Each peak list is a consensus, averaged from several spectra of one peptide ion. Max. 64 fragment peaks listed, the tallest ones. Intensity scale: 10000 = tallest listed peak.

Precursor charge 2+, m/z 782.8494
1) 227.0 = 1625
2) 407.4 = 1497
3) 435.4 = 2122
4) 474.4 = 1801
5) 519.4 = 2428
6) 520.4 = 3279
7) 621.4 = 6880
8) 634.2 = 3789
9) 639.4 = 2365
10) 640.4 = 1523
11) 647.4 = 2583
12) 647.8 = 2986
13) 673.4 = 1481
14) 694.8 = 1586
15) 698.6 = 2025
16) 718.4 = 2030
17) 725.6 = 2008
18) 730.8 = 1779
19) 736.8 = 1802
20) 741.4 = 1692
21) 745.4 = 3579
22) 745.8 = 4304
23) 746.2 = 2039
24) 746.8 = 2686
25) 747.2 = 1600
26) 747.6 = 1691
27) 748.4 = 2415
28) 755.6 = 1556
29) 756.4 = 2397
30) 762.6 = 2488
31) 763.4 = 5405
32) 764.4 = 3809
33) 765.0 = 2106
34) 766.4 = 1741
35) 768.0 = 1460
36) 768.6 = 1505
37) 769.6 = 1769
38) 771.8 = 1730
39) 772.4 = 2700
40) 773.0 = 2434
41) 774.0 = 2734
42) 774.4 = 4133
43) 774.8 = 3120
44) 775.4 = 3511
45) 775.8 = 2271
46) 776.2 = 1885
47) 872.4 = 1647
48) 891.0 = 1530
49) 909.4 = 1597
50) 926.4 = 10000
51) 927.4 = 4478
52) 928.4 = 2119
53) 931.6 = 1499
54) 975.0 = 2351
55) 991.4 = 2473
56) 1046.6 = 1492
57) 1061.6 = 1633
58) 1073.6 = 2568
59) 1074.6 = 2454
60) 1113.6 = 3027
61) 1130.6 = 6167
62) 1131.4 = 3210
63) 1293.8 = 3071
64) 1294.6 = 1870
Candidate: TGIYGFYEDTENR
Match confidence: 0.99
Formula: C69H97N17O25; Theoretical neutral mass: 1563.6842 Da; Stretches of unproven order: T1-I3, T10-R13
Annotated peaks:
407.4 a4+
435.4 b4+
474.4 b5-H2O+
519.4 y4+
621.4 b6-H2O+
634.2 y5+
639.4 b6+
647.4 y10++
763.4 y6+
774.0 prec-H2O++
774.8 prec-NH3++
909.4 y7-NH3+
926.4 y7+
927.4 y7+ isotope
931.6 b8+
1046.6 b9+
1073.6 y8+
1130.6 y9+
1131.4 y9+ isotope
1293.8 y10+

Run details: The sample derives from Danio rerio. The experiment used CID for fragmentation. Expect fragment mass errors of up to 0.5 m/z.